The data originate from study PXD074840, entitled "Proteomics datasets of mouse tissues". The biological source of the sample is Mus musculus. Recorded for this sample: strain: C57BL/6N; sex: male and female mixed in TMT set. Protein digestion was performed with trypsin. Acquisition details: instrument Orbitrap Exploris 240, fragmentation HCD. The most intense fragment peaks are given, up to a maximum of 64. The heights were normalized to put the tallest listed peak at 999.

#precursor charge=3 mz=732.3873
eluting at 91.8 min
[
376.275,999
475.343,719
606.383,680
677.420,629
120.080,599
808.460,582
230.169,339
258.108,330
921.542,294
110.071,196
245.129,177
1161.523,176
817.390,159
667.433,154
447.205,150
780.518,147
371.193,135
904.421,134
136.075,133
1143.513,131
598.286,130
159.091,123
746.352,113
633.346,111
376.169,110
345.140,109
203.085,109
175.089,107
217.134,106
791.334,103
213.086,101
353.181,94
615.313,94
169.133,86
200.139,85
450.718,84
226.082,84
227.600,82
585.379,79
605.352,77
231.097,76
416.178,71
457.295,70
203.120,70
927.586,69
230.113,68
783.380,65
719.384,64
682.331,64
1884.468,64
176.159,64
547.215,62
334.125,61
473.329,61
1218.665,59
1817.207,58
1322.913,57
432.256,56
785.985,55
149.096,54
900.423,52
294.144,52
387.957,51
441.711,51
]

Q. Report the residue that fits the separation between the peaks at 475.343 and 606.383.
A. Peak-to-peak difference 131.040; matches methionine (M), residue mass 131.040.

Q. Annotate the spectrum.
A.
y1 376.275
y2 475.343
y3 606.383
y4 677.420
immonium F 120.080
y5 808.460
whole tag 230.169
b2 258.108
y6 921.542
internal PF 245.129
b10 1161.523
b7 817.390
internal PFMA 447.205
b3 371.193
b10-H2O 1143.513
b5-NH3 598.286
b6 746.352
internal PFM 376.169
internal TEN 345.140
internal MA 203.085
internal MA-CO 175.089
internal PF-CO 217.134
internal TE-H2O 213.086
b3-H2O 353.181
b5 615.313
internal TE 231.097
internal ATEN 416.178
a2 230.113
internal MAM 334.125
b8-H2O 900.423

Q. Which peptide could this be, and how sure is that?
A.
1. QELPFMATENIIMAMVK[TMT6plex] | 99%

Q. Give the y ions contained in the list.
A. y1, y2, y3, y4, y5 and y6.

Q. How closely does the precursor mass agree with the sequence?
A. Error -0.1 ppm vs. calculated m/z 732.3874.